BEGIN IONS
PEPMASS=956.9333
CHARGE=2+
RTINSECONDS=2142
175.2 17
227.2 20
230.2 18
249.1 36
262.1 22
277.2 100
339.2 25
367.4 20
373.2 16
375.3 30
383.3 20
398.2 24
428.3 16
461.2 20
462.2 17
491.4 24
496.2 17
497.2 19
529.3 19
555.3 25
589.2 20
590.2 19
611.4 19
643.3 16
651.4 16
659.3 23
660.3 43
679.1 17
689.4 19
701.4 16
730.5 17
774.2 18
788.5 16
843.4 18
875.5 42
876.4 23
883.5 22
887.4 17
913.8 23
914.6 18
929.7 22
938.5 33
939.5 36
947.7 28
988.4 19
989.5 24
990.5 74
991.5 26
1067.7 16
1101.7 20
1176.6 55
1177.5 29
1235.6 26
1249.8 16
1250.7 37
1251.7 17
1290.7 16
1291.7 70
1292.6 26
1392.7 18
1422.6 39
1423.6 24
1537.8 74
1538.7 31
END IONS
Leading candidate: FEVDMDGEDSSVNLISR [very high, 99%]
Modified residues: none
Chemical formula: C79H125N21O32S
Bond coverage: 13 of 16
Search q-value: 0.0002
Measured neutral mass: 1911.852 Da
Peak identities:
| m/z | ion |
|---|---|
| 175.2 | y1 |
| 262.1 | y2 |
| 375.3 | y3 |
| 701.4 | y6 |
| 788.5 | y7 |
| 875.5 | y8 |
| 990.5 | y9 |
| 496.2 | y9^2 |
| 1176.6 | y11 |
| 1291.7 | y12 |
| 1422.6 | y13 |
| 1537.8 | y14 |
| 883.5 | y16^2 |
| 277.2 | b2 |
| 491.4 | b4 |
| 249.1 | a2 |
| 876.4 | y8 iso1 |
| 991.5 | y9 iso1 |
| 1177.5 | y11 iso1 |
| 1292.6 | y12 iso1 |
| 1423.6 | y13 iso1 |

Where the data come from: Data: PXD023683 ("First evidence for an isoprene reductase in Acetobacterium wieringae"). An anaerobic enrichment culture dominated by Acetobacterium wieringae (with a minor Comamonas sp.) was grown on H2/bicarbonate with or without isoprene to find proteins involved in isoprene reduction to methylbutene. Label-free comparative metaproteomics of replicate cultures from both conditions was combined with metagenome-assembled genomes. The sample: organism: enrichment culture (Acetobacterium wieringae and Comamonas sp.); material: cells; medium: H2/bicarbonate minimal medium; treatment: no isoprene; time: 10 days. The protease used was trypsin. Recorded with HCD fragmentation (instrument: Orbitrap Fusion Lumos). Fragment m/z values are accurate only to about 0.5.